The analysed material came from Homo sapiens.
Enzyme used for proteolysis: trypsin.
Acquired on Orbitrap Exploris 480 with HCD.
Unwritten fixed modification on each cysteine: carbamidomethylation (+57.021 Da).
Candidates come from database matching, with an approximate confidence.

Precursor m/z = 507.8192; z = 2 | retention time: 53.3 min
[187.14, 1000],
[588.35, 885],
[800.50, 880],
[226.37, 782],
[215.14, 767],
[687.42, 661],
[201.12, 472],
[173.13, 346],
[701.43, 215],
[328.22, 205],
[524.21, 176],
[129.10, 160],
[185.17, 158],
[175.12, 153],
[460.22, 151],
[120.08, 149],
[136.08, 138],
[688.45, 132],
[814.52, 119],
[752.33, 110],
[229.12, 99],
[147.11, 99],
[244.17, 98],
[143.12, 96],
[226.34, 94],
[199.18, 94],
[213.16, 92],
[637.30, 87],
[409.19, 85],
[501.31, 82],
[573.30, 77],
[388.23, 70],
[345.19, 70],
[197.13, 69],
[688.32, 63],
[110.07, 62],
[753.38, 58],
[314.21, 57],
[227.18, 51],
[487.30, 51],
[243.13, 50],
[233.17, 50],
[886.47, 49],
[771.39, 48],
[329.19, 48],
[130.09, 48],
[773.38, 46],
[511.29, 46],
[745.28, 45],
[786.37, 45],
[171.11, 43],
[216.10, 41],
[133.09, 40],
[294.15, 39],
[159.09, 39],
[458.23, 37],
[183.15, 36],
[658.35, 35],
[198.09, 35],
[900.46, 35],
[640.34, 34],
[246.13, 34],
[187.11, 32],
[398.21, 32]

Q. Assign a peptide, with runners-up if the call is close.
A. TLLVSLVNR
Assignment confidence: 99%
Runners-up: none

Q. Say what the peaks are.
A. 173.13: int. SL-CO; 175.12: y1; 185.17: int. LV-CO; 187.11: int. VS; 187.14: a2; 197.13: b2-H2O; 199.18: int. LL-CO; 201.12: int. SL; 213.16: int. LV; 215.14: b2; 227.18: int. LL; 328.22: b3; 388.23: y3; 501.31: y4; 588.35: y5; 687.42: y6; 800.50: y7

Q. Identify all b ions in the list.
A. b2 and b3.

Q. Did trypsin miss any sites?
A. It has none.